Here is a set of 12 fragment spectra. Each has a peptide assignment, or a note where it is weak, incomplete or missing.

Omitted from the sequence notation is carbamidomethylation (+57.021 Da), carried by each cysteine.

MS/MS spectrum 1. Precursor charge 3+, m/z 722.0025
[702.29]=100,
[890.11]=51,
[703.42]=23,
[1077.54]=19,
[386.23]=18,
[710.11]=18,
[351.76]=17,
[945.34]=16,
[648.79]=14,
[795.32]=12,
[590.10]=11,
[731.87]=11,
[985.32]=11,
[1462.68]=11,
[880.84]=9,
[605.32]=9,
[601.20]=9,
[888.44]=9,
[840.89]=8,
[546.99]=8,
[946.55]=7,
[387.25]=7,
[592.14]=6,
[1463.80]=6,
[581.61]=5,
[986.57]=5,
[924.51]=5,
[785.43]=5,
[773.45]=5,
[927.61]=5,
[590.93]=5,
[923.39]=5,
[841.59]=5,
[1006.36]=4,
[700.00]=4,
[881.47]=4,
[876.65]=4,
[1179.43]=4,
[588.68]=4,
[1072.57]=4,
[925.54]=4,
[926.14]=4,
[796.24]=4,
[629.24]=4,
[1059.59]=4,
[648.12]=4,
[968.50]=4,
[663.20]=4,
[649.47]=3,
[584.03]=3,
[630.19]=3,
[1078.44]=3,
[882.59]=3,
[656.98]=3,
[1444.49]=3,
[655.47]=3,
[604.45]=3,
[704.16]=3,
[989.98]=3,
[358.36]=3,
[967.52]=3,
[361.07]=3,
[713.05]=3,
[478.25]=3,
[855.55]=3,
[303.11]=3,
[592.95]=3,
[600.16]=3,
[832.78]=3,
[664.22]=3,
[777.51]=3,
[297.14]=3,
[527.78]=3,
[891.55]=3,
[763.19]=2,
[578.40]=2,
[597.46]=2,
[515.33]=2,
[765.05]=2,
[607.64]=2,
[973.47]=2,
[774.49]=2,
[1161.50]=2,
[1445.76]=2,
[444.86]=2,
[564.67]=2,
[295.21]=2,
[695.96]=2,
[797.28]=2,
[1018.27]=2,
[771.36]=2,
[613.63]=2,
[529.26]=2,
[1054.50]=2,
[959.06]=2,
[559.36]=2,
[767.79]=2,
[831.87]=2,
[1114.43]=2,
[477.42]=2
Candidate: VSQAPGGTSSISFGDAPPPS(+79.97)PK
Confidence: secure, 99%
Theoretical neutral mass: 2162.9885 Da
Error: -1.3 ppm
Backbone bonds with an ion: 9 of 21
Precursor neutral mass: 2162.986 Da
Peak annotations: b3-H2O 297.14 | y6^2 351.76 | b4 386.23 | y11^2 590.10 | b13-H2O^2 601.20 | y6-H3PO4 604.45 | y5 605.32 | y6 702.29 | y6 isotope 703.42 | b16^2 731.87 | y7 773.45 | y7 isotope 774.49 | b9 785.43 | y18-H3PO4^2 840.89 | y18-H2O^2 880.84 | y8 888.44 | y18^2 890.11 | y9 945.34 | b11 985.32 | b12 1072.57 | y11 1179.43 | b16 1462.68 | b16 isotope 1463.80

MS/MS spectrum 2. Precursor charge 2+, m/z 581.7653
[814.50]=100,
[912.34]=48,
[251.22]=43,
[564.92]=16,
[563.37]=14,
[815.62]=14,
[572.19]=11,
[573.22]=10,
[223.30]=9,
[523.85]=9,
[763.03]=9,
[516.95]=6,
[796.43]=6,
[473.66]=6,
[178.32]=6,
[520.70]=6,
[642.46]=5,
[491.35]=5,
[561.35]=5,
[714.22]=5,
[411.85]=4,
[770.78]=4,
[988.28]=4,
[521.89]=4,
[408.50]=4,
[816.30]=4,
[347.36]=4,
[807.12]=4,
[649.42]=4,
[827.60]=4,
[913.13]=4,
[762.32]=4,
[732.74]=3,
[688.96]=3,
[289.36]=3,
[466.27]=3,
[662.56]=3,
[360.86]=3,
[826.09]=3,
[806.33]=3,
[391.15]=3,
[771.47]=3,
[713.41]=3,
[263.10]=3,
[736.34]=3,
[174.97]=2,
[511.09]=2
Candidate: HLPSS(+79.97)SALDR
Confidence: uncertain, 45%
Alternatives: HLPS(+79.97)SSALDR (uncertain, 40%); HLPSSS(+79.97)ALDR (outside chance, 15%)
Same sequence; the site is what is uncertain.
Precursor neutral mass: 1161.516 Da
Peak annotations (top candidate): y1 174.97 | a2 223.30 | b2 251.22 | y5 561.35 | b7-H3PO4 662.56 | y8-H3PO4 814.50 | y8-H3PO4 isotope 815.62 | y8 912.34

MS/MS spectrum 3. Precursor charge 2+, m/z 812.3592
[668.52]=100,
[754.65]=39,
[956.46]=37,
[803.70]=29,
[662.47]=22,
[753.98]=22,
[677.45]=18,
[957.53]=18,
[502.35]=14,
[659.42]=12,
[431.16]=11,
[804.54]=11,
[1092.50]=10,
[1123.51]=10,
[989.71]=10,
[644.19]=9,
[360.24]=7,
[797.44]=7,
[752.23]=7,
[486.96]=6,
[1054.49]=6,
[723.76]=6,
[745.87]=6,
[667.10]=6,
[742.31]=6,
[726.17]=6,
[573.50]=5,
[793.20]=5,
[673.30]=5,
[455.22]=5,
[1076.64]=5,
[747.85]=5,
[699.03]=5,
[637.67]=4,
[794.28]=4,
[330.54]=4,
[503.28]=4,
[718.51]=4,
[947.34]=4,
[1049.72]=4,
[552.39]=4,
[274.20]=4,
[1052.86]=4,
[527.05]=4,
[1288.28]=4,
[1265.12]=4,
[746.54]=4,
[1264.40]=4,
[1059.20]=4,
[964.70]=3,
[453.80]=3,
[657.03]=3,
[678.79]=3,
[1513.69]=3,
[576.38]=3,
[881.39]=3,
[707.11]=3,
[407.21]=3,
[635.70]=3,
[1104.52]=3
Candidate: TAPSGSS(+79.97)PSGAAAAAAGGR
Confidence: probable, 90%
Alternatives: TAPSGS(+79.97)SPSGAAAAAAGGR (outside chance, 5%)
Same sequence; the site is what is uncertain.
Theoretical neutral mass: 1622.7050 Da
Error: -0.7 ppm
Backbone bonds with an ion: 7 of 18
Precursor neutral mass: 1622.704 Da
Peak annotations (top candidate): y4 360.24 | y5 431.16 | y6 502.35 | y6 isotope 503.28 | y7 573.50 | y8 644.19 | b7 668.52 | y17-H3PO4^2 677.45 | b9-H3PO4 754.65 | parent-H2O^2 803.70 | a10 881.39 | y12 956.46 | y12 isotope 957.53 | b13-H2O 1104.52 | y13 1123.51 | b15 1264.40

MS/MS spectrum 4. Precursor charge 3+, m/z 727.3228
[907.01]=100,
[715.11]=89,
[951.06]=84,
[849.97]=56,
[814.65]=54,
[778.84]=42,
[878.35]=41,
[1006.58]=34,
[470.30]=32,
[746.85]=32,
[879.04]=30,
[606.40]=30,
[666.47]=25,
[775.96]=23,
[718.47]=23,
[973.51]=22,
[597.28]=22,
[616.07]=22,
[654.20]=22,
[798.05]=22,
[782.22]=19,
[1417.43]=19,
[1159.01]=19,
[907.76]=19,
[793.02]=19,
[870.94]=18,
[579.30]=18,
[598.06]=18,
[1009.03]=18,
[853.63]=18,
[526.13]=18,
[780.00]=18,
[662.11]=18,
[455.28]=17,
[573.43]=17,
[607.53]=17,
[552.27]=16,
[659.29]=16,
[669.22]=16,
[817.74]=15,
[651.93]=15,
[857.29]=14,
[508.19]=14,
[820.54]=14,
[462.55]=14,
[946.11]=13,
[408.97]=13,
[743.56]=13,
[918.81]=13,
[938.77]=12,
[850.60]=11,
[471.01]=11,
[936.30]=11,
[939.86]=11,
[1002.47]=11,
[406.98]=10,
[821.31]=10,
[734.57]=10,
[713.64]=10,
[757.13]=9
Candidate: S(+79.97)LSGGAAAGGAATGGGSGM(+15.99)PVSHAR
Confidence: favoured, 70%
Alternatives: SLS(+79.97)GGAAAGGAATGGGSGM(+15.99)PVSHAR (outside chance, 30%)
Same sequence; the site is what is uncertain.
Precursor neutral mass: 2178.947 Da
Peak annotations (top candidate): b6-H3PO4 455.28 | y4 470.30 | y5-NH3 552.27 | b8-H3PO4 597.28 | y6 666.47 | y16^2 715.11 | y17^2 743.56 | y18^2 778.84 | y19^2 814.65 | y20^2 849.97 | y21^2 878.35 | y22^2 907.01

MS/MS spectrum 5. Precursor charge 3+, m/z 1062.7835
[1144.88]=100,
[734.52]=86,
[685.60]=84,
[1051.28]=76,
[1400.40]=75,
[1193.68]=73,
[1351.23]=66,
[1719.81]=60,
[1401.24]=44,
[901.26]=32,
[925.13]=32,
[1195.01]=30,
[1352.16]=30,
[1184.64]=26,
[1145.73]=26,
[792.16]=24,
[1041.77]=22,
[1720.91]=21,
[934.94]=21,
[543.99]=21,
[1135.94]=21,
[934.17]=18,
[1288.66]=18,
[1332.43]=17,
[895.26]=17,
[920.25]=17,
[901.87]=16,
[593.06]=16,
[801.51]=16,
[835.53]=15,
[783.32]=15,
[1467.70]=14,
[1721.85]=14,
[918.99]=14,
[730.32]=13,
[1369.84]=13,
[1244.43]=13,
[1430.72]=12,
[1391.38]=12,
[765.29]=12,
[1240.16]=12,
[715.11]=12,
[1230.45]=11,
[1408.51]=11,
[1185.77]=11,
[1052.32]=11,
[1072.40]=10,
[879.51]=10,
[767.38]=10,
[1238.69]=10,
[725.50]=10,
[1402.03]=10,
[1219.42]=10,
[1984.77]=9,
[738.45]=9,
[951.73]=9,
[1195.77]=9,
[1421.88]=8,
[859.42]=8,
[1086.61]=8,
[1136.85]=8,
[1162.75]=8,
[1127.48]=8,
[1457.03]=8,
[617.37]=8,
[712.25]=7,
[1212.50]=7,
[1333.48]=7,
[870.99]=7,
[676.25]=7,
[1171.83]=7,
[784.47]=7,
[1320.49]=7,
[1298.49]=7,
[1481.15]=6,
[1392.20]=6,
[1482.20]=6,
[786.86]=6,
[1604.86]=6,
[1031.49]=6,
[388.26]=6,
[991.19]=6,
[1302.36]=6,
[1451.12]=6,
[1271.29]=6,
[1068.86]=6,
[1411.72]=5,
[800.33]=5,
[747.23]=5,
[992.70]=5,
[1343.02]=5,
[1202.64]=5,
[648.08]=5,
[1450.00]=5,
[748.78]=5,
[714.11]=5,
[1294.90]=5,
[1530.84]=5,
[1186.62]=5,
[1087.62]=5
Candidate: GSGDAPQSTPEQM(+15.99)QSSDPADGGLELS(+79.97)TGDKK
Confidence: favoured, 70%
Alternatives: GSGDAPQSTPEQM(+15.99)QSSDPADGGLELST(+79.97)GDKK (outside chance, 30%)
Same sequence; the site is what is uncertain.
Precursor neutral mass: 3185.329 Da
Peak annotations (top candidate): b5 388.26 | y11-H3PO4^2 543.99 | y11^2 593.06 | y6-H3PO4 617.37 | y14-H3PO4^2 or y13^2 685.60 | y6 715.11 | y7-H3PO4 730.32 | y14^2 734.52 | y15^2 792.16 | b9 801.51 | y16^2 835.53 | y8-H3PO4 859.42 | y26-H3PO4^3 or y25^3 901.26 | y27-H3PO4^3 925.13 | y18-H2O^2 or y26^3 934.17 | y20-H3PO4^2 1031.49 | y11-H3PO4 1086.61 | y11-H3PO4 isotope 1087.62 | y21-H2O^2 1135.94 | y21^2 1144.88 | y11 1184.64 | y11 isotope 1185.77 | y22^2 1193.68 | y23-H3PO4^2 1195.01 | y24-H3PO4^2 1238.69 | y23^2 1244.43 | b26-H3PO4^2 1271.29 | y26-H3PO4^2 or y25^2 1351.23 | y14-H3PO4 1369.84 | y26^2 1400.40 | b14 1430.72 | y14 1467.70 | b16 1604.86 | b17 1719.81 | b17 isotope 1720.91 | b20-H2O 1984.77

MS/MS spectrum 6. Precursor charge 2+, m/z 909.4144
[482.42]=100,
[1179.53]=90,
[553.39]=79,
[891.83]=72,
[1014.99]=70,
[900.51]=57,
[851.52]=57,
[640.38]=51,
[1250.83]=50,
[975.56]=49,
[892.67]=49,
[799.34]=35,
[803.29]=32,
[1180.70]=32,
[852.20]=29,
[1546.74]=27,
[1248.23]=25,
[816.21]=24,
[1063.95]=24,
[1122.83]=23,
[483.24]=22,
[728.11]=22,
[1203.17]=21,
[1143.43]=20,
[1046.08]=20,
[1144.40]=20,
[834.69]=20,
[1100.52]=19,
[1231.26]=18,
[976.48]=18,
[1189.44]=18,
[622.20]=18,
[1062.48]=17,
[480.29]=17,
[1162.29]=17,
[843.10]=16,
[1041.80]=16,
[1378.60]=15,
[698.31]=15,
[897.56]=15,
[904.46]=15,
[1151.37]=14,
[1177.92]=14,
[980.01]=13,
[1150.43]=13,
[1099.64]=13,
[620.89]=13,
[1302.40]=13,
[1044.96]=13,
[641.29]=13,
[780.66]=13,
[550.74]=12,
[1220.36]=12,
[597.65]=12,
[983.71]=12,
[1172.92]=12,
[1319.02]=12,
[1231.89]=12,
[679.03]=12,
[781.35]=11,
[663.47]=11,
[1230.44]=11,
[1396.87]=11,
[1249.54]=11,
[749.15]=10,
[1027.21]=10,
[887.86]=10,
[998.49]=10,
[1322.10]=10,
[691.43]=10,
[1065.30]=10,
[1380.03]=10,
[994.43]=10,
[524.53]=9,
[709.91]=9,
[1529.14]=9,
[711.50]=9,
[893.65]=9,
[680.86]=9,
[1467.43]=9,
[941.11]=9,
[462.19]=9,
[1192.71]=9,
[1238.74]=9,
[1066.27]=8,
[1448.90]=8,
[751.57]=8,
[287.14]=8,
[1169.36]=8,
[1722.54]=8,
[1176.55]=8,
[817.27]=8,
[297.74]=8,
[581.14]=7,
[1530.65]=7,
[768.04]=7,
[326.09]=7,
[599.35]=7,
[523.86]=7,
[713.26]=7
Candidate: QGS(+79.97)SGAAGFATYSAPLPR
Confidence: favoured, 65%
Alternatives: QGSS(+79.97)GAAGFATYSAPLPR (outside chance, 35%)
Same sequence; the site is what is uncertain.
Precursor neutral mass: 1816.814 Da
Peak annotations (top candidate): b5-NH3 480.29 | y4 482.42 | y4 isotope 483.24 | y5 553.39 | b7-NH3 622.20 | y6 640.38 | y6 isotope 641.29 | y16-H3PO4^2 768.04 | y7 803.29 | parent-H2O^2 900.51 | y8 904.46 | y9 975.56 | y9 isotope 976.48 | b11-NH3 998.49 | y10 1122.83 | y11 1179.53 | y11 isotope 1180.70 | y12 1250.83 | y14 1378.60 | b16 1546.74

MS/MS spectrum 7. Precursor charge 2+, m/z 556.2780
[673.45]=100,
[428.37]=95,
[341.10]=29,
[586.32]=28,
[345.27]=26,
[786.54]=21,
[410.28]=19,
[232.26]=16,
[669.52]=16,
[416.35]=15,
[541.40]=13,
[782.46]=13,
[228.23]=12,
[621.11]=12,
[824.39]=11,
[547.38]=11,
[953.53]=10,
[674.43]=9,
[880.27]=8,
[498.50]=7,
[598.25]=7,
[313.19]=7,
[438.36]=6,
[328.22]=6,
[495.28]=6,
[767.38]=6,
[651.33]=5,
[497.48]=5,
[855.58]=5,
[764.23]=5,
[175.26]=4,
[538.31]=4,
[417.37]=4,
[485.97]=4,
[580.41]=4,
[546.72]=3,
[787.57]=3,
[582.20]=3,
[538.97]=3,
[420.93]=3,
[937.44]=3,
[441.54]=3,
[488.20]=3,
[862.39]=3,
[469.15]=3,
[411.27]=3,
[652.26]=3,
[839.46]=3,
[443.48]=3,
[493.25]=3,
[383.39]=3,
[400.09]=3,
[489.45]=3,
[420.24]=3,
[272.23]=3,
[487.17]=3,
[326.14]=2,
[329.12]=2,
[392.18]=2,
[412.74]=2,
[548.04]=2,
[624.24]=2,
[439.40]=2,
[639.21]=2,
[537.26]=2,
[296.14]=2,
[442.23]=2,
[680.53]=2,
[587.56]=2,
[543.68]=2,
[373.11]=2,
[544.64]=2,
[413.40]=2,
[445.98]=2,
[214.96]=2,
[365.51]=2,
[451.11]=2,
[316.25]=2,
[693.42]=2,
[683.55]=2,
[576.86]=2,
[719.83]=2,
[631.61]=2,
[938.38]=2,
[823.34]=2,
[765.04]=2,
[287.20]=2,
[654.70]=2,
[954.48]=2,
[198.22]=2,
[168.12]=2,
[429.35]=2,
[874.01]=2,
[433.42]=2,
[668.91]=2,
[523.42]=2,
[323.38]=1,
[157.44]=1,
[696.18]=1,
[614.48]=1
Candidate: SAS(+79.97)ISIGALGR
Confidence: favoured, 70%
Alternatives: S(+79.97)ASISIGALGR (outside chance, 30%)
Same sequence; the site is what is uncertain.
Precursor neutral mass: 1110.541 Da
Peak annotations (top candidate): y1 175.26 | b3-H3PO4 228.23 | y2 232.26 | b3 326.14 | b4-H3PO4 341.10 | y3 345.27 | y4 416.35 | y4 isotope 417.37 | y9-H3PO4^2 or b5-H3PO4 428.37 | b6-H3PO4 541.40 | parent-H2O^2 547.38 | y6 586.32 | b8-H3PO4 669.52 | y7 673.45 | y7 isotope 674.43 | b8 767.38 | b9-H3PO4 782.46 | y8 786.54 | y8 isotope 787.57 | b10-H3PO4 839.46 | y9-H3PO4 855.58 | b9-H2O 862.39 | b10 937.44 | b10 isotope 938.38 | y9 953.53 | y9 isotope 954.48

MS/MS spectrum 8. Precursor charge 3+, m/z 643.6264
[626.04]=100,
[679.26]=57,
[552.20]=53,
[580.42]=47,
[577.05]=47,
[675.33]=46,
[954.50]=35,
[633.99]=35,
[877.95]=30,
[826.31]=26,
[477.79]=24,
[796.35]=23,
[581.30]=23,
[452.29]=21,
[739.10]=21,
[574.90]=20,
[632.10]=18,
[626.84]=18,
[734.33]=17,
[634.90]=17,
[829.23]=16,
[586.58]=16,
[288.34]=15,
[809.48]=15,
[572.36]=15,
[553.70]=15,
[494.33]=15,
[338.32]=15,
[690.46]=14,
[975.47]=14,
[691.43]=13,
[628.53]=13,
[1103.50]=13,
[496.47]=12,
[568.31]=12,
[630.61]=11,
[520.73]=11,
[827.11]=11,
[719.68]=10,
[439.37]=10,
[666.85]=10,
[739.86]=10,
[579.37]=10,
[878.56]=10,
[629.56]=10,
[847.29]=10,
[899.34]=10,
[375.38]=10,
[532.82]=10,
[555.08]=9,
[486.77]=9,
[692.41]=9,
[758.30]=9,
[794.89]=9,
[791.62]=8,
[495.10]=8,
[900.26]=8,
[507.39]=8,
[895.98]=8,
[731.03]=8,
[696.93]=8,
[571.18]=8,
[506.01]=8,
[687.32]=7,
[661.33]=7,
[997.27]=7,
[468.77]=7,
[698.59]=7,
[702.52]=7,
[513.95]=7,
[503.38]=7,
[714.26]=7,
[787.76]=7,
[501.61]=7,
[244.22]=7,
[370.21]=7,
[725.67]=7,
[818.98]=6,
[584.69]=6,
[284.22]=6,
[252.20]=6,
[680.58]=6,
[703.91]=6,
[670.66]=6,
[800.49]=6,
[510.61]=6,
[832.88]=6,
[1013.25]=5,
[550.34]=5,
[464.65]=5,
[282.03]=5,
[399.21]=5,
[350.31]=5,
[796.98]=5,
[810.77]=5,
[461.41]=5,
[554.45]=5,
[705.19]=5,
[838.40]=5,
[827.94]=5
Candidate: T(+79.97)HQSAELQQFVQNYR
Confidence: uncertain, 50%
Alternatives: THQS(+79.97)AELQQFVQNYR (uncertain, 45%)
Same sequence; the site is what is uncertain.
Precursor neutral mass: 1927.857 Da
Peak annotations (top candidate): y2 338.32 | b7-H3PO4^2 375.38 | b8-H3PO4^2 439.37 | y3 452.29 | y7^2 477.79 | b9-H3PO4^2 503.38 | b9^2 552.20 | b10-H3PO4^2 577.05 | y4 580.42 | y4 isotope 581.30 | b10^2 626.04 | y5-H2O 661.33 | b11^2 675.33 | y5 679.26 | b12-H3PO4^2 690.46 | y11^2 698.59 | b6 734.33 | b13^2 796.35 | y6-NH3 809.48 | y6 826.31 | b7 847.29 | b14^2 877.95 | y7 954.50 | b8 975.47 | b9 1103.50

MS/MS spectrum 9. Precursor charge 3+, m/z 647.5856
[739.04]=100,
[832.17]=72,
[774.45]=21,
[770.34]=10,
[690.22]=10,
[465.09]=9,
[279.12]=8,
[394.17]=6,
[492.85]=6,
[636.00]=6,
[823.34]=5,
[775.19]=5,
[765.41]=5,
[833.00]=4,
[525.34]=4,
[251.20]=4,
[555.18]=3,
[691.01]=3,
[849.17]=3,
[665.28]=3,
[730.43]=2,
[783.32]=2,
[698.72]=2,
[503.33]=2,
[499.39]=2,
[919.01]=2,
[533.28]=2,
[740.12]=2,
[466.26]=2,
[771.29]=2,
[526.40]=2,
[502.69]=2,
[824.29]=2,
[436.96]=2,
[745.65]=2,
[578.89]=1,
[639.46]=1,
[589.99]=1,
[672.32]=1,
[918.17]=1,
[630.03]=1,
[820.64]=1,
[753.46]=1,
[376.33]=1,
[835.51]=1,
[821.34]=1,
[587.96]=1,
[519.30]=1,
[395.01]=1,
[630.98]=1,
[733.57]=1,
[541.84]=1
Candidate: DYDAPYNGRGS(+79.97)PDYDR
Confidence: uncertain, 60%
Alternatives: DYDAPY(+79.97)NGRGSPDYDR (outside chance, 25%); DYDAPYNGRGSPDY(+79.97)DR (outside chance, 10%)
Same sequence; the site is what is uncertain.
Precursor neutral mass: 1939.735 Da
Peak annotations (top candidate): a2 251.20 | b2 279.12 | b3 394.17 | b3 isotope 395.01 | b4 465.09 | b4 isotope 466.26 | y5 665.28 | y11^2 690.22 | y12^2 739.04 | y13^2 774.45 | y6 or y14^2 832.17

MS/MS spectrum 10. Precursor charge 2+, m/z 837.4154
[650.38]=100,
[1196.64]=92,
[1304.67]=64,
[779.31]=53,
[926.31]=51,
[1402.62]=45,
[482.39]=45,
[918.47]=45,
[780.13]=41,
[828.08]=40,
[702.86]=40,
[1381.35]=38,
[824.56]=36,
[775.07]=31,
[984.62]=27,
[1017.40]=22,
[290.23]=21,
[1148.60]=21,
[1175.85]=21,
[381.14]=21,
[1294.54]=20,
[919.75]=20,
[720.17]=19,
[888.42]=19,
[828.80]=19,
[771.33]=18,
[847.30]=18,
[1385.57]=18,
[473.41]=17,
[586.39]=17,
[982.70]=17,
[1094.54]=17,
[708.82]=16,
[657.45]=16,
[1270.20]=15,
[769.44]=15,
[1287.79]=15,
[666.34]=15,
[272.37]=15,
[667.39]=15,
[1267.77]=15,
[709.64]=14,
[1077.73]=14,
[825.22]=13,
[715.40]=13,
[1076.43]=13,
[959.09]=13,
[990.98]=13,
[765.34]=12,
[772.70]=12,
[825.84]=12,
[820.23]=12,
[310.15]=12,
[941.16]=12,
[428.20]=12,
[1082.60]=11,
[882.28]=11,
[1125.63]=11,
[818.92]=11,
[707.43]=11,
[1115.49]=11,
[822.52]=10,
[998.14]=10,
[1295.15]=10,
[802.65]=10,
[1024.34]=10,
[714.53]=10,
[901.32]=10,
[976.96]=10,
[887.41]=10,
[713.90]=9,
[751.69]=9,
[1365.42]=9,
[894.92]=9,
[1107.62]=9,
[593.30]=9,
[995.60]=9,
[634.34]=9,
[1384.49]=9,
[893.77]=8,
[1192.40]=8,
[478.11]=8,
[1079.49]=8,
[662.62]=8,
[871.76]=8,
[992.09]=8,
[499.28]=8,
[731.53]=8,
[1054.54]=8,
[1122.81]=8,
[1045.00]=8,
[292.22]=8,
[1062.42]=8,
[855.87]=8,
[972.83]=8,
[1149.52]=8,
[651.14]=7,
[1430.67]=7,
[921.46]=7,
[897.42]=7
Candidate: GDAALASAVS(+79.97)TPAPLPR
Confidence: favoured, 75%
Alternatives: GDAALASAVST(+79.97)PAPLPR (outside chance, 20%)
Same sequence; the site is what is uncertain.
Precursor neutral mass: 1672.816 Da
Peak annotations (top candidate): y2 272.37 | b5 428.20 | y4 482.39 | b6 499.28 | b7 586.39 | y6 650.38 | b8 657.45 | y15-H3PO4^2 702.86 | y15^2 or y7 751.69 | parent-H2O^2 828.08 | y8 918.47 | b11-H3PO4 926.31 | y9 1017.40 | b11 1024.34 | y11-H3PO4 1077.73 | b13-H3PO4 1094.54 | y12-H3PO4 1148.60 | y12-H3PO4 isotope 1149.52 | b13 1192.40 | b15-H3PO4 1304.67 | b15 1402.62 | y14 1430.67

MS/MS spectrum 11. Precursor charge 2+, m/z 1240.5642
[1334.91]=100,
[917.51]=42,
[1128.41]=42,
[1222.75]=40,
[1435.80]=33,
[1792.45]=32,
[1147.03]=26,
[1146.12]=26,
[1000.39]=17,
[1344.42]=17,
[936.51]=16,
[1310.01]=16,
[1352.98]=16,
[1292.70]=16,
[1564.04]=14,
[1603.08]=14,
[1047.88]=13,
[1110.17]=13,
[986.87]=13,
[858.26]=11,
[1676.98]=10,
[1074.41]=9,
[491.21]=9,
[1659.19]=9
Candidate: (-17.03)-QPS(+79.97)DALELQTPYEGAEESAILR
Confidence: probable, 90%
Theoretical neutral mass: 2479.1156 Da
Error: -0.7 ppm
Backbone bonds with an ion: 6 of 21
Precursor neutral mass: 2479.114 Da
Peak annotations: b4 491.21 | b8 917.51 | y18-H2O^2 986.87 | y10 1074.41 | b10-H2O 1128.41 | y12 1334.91 | y13 1435.80 | y14 1564.04 | y15 1676.98

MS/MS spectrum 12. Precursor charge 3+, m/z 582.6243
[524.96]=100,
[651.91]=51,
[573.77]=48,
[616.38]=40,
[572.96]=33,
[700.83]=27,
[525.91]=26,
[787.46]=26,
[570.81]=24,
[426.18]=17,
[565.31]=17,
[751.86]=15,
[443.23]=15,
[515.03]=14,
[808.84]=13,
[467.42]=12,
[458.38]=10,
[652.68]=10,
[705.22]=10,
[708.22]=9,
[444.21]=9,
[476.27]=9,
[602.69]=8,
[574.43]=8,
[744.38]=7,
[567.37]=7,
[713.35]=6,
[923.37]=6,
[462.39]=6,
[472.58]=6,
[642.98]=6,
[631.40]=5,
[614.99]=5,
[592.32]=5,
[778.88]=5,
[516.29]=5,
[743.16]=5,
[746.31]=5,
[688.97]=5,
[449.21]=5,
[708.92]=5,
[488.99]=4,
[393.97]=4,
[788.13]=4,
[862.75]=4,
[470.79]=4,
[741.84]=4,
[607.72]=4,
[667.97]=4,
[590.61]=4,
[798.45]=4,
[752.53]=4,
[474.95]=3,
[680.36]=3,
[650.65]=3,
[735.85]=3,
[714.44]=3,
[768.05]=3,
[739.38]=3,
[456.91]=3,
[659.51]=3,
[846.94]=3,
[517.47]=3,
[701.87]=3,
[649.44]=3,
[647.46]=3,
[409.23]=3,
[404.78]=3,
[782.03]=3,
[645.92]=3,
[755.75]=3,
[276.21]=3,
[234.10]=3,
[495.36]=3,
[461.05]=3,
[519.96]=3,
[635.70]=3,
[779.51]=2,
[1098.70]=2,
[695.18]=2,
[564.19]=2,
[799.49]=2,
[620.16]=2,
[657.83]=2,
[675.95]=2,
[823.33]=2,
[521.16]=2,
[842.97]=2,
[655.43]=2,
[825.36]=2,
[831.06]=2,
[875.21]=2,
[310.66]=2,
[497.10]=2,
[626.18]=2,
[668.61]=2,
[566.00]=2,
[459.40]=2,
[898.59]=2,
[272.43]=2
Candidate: ATASLASGSTLHPLS(+79.97)PR
Confidence: probable, 95%
Theoretical neutral mass: 1744.8509 Da
Error: +0.1 ppm
Backbone bonds with an ion: 7 of 16
Precursor neutral mass: 1744.851 Da
Peak annotations: b5-H2O 426.18 | b6 515.03 | y10^2 572.96 | y11^2 616.38 | y12^2 651.91 | b15-H3PO4^2 688.97 | y13^2 708.22 | b9 746.31 | y14^2 751.86 | y15^2 787.46

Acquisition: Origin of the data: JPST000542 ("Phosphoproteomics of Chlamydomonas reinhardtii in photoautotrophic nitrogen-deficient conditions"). The study asks which phosphorylation events depend on the kinase TAR1 in Chlamydomonas reinhardtii under photoautotrophic nitrogen-deficient conditions with air containing 5% CO2. Wild type, the tar1-1 mutant and a third line (C1, probably a complemented line) were sampled at 0, 0.5 and 6 h, with four replicates each, for phosphoproteomics. Phosphopeptide-enriched digests of Chlamydomonas cells analysed by LC-MS/MS on an LTQ Orbitrap. The proteins were cleaved with trypsin. The instrument in this experiment was LTQ Orbitrap. Expect fragment mass errors of up to 0.5 m/z.